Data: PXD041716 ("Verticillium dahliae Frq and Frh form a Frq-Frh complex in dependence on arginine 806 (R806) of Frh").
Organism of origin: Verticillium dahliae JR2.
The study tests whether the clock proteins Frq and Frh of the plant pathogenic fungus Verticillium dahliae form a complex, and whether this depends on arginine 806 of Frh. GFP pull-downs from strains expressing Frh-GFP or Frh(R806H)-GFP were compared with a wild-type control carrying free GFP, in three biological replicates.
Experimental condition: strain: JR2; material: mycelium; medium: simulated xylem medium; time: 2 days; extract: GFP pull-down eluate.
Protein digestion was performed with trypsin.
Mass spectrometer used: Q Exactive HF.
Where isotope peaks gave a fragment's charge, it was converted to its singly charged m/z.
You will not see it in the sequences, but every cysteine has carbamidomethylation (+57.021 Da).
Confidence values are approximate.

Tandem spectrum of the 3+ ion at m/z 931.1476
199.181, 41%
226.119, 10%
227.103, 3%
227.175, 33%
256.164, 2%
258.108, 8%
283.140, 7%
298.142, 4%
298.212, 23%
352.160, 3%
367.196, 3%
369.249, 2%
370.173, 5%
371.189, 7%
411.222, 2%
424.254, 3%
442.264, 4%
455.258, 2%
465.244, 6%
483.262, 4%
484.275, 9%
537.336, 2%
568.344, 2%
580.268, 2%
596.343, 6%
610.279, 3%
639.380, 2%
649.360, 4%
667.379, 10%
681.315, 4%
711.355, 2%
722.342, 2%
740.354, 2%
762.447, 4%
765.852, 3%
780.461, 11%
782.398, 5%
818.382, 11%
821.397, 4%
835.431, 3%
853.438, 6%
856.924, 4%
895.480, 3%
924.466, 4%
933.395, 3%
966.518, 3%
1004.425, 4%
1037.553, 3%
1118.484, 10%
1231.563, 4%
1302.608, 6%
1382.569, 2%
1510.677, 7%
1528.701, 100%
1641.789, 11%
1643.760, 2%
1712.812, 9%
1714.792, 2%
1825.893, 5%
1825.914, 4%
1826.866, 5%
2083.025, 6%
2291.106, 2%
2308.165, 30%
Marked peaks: y14 (1528.701), a2 (199.181), b2 (227.175), y22 (2308.165), b3 (298.212), y15 (1641.789), y7 (818.382), internal-PQ (226.119), y10 (1118.484), b5 (484.275), y16 (1712.812), internal-AAD (258.108), internal-PQG (283.140), internal-IAAD (371.189), y14-18 (1510.677), internal-PQGSIL (596.343), y20 (2083.025), b9 (853.438), y12 (1302.608), internal-PQGS (370.173), y9 (1004.425), y6 (681.315), y15^2 (821.397), y17 (1825.914), y11 (1231.563), y16^2 (856.924), internal-PE (227.103), b10 (966.518), y8 (933.395), y3 (367.196), b9-18 (835.431), y5 (610.279), internal-IAA (256.164), b4 (369.249), y22-17 (2291.106), internal-ALPE (411.222)
Candidates, best first:
  IIAADPQGSILALPEALNADHANEGYK [firm]
Theoretical neutral mass: 2790.4188 Da
Error: +0.8 ppm
Intensity explained: 79%
Protein match: Cystathionine beta-synthase (BJF96_g3235, A0A444RSI8)
Taxon: Verticillium dahliae
Neutral mass: 2790.421 Da
Order taken from the database: P6-Q7, G8-S9, P14-E15, N23-E24, G25-K27